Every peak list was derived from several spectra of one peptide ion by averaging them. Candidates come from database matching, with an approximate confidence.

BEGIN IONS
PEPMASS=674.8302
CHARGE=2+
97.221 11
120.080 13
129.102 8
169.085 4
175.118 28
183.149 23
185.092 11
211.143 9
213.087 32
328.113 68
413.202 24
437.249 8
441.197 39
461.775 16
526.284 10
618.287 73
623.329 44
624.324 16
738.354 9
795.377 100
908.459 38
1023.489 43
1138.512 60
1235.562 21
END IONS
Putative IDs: {"LPDDIGDWYVR": "confident"}
Calculated monoisotopic mass: 1347.6459 Da
Matched intensity: 91%
From protein: Multidrug efflux pump subunit AcrB (acrB, P31224)
Protein positions: 782-792
Order not shown by the fragments: Y9-V10
Fragment assignments: y1 (175.118); a2 (183.149); int PD-CO (185.092); b2 (211.143); int PD (213.087); int PDD (328.113); a4 (413.202); y3 (437.249); b4 (441.197); y10 2+ (618.287); y4 (623.329); y4 isotope (624.324); y5 (738.354); y6 (795.377); y7 (908.459); y8 (1023.489); y9 (1138.512); y10 (1235.562)

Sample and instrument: The analysed material came from Escherichia coli. Fragmented using HCD.